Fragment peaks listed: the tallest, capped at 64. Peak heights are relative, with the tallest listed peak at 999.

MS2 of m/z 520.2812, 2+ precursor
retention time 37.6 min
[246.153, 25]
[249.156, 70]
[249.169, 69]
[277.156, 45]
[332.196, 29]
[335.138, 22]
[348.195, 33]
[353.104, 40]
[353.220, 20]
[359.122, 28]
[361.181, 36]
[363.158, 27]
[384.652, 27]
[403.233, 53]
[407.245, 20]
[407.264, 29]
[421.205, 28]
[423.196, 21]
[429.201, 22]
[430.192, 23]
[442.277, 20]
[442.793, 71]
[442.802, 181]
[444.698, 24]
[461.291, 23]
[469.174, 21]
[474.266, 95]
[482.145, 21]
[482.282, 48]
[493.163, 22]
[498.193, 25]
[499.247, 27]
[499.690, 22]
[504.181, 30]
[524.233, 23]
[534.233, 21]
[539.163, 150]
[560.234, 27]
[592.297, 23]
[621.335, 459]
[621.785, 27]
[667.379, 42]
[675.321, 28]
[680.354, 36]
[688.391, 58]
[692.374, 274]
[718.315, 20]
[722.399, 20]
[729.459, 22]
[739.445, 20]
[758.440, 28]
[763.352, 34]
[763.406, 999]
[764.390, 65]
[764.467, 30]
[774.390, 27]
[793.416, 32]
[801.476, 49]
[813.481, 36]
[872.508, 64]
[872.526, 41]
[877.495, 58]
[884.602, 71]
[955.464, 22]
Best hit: YIAAFLADR (prob. 0.99)
Molecular formula: C49H74N12O13 | Theoretical neutral mass: 1038.5498 Da | Source protein: Ribonuclease R (rnr, A0A0H3CAS2) | Residues: 630-638 | Measured neutral mass: 1038.548 Da
Peak labels: 361.18 y3 | 474.27 y4 | 621.34 y5 | 692.37 y6 | 763.41 y7 | 277.16 b2 | 348.20 b3 | 249.16 a2 | 332.20 internal AFL | 403.23 internal IAAF

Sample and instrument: Sample species: Caulobacter vibrioides NA1000. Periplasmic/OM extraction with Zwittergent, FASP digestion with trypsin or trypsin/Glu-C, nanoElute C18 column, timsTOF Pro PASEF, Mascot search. Digestion: trypsin. Run on timsTOF Pro.